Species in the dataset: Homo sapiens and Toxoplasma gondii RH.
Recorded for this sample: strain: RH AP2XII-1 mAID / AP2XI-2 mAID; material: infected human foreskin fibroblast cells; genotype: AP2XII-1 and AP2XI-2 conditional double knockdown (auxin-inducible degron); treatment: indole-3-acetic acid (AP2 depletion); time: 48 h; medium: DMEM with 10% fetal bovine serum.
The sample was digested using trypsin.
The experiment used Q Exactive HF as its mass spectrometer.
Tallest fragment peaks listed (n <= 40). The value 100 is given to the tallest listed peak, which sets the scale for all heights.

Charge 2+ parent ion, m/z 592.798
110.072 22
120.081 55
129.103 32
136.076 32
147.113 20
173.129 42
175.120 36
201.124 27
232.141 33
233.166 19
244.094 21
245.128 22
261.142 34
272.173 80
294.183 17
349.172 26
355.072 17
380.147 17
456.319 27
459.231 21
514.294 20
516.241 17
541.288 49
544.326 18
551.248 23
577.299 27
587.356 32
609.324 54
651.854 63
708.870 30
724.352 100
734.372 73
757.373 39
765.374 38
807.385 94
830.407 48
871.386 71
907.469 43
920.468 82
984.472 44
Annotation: y1 +K (147.11); y3 +DS (349.17); y5 +FI (609.32); y6 +D (724.35); y7 +M[+15.9949] (871.39); y8 +L (984.47); b2 +SL (201.12); y1-18 (129.10); y7-64 (807.39); y8-64 (920.47); a2 (173.13); immonium F (120.08)
Rank 1: SLLM[+15.9949]DFIDSK - 0.99
Formula: C52H85N11O18S; Monoisotopic mass: 1183.5795 Da; Intensity explained: 42%; Order taken from the database: S1-L2, F6-I7, D8-S9